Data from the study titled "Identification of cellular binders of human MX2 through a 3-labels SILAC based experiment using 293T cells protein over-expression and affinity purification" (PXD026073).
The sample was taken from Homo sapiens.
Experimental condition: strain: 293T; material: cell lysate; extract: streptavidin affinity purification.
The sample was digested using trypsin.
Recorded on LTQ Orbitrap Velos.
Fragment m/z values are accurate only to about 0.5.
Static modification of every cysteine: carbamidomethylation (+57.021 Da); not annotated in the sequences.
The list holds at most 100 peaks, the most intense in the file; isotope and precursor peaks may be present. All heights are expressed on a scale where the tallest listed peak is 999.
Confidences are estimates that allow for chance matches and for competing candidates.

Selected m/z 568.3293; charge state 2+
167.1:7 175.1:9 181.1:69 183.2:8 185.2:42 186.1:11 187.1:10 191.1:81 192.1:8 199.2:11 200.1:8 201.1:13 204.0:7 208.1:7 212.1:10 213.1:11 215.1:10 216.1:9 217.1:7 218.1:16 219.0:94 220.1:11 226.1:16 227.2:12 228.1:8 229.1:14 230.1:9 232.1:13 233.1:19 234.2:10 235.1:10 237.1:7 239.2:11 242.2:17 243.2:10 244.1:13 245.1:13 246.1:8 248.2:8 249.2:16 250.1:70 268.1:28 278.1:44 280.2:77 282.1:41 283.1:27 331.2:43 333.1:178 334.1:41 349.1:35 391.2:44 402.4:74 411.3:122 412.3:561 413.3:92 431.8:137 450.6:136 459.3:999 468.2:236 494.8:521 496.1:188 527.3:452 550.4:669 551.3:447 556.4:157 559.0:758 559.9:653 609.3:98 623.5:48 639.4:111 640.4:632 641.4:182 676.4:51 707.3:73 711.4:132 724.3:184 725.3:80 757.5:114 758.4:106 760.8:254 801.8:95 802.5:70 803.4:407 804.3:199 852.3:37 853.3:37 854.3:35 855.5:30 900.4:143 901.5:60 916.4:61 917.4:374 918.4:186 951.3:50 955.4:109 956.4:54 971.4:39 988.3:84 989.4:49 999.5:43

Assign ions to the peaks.
181.1 is y(1), 191.1 is a(2), 219.0 is b(2), 280.2 is y(2), 333.1 is b(3), 402.4 is y(6)²⁺, 412.3 is y(3), 413.3 is y(3)+i, 459.3 is y(7)²⁺, 468.2 is a(4), 494.8 is y(8)²⁺, 496.1 is b(4), 527.3 is y(4), 559.0 is parent-H2O²⁺, 609.3 is b(5), 640.4 is y(5), 641.4 is y(5)+i, 707.3 is b(6)-NH3, 724.3 is b(6), 725.3 is b(6)+i, 803.4 is y(6), 804.3 is y(6)+i, 900.4 is y(7)-NH3, 901.5 is y(7)-NH3+i, 917.4 is y(7), 918.4 is y(7)+i, 955.4 is b(8), 956.4 is b(8)+i, 971.4 is y(8)-NH3

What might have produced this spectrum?
FANYIDK[Label:2H(4)]VR[Label:13C(6)]
ID confidence: 0.99

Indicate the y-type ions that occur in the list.
y1, y2, y3, y4, y5, y6, y7 and y8.

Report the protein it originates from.
Vimentin (VIM, P08670), residues 114 to 122.

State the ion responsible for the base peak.
m/z 459.3 is assigned as y(7)²⁺, that is, the last 7 residues (NYIDKVR), charge 2+.

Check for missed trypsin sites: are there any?
Zero.